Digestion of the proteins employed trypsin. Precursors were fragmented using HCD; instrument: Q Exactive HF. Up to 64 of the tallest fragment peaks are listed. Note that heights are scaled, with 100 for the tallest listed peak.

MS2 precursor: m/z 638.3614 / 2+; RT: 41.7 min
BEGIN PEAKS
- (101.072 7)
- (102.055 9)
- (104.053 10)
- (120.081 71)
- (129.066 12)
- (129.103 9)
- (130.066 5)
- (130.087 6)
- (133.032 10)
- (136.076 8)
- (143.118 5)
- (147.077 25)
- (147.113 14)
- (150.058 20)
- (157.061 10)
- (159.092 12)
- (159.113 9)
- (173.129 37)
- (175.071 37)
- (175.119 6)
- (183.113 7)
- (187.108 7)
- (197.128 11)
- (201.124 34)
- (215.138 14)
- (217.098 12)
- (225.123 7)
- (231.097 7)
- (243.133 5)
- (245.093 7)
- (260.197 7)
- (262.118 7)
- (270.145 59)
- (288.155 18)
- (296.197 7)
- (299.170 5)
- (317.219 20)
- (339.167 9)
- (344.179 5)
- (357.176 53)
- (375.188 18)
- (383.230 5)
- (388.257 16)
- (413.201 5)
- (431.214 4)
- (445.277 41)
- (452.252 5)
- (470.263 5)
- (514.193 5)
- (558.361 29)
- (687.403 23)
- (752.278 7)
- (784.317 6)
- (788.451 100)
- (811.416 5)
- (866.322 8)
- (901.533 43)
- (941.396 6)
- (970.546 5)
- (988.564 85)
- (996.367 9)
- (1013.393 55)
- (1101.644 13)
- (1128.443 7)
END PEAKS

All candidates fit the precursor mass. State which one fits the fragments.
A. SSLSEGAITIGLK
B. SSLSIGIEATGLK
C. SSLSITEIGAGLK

Option: C; peptide: SSLSITEIGAGLK.

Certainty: secure, 99%
Labelled peaks: 147.11 is y1, 260.20 is y2, 317.22 is y3, 388.26 is y4, 445.28 is y5, 558.36 is y6, 687.40 is y7, 788.45 is y8, 901.53 is y9, 988.56 is y10, 1101.64 is y11, 175.07 is b2, 288.16 is b3, 375.19 is b4, 129.10 is y1-18, 130.09 is y1-17, 157.06 is b2-18, 270.15 is b3-18, 357.18 is b4-18, 470.26 is b5-18, 147.08 is a2, 101.07 is internal GA-28, 129.07 is internal GA, 173.13 is internal SL-28, 183.11 is internal SL-18, 197.13 is internal IT-18, 201.12 is internal SL, 215.14 is internal IT, 225.12 is internal EI-18, 231.10 is internal TE, 243.13 is internal EI, 299.17 is internal IGAG, 344.18 is internal ITE, 431.21 is internal SITE, 102.06 is Imm-E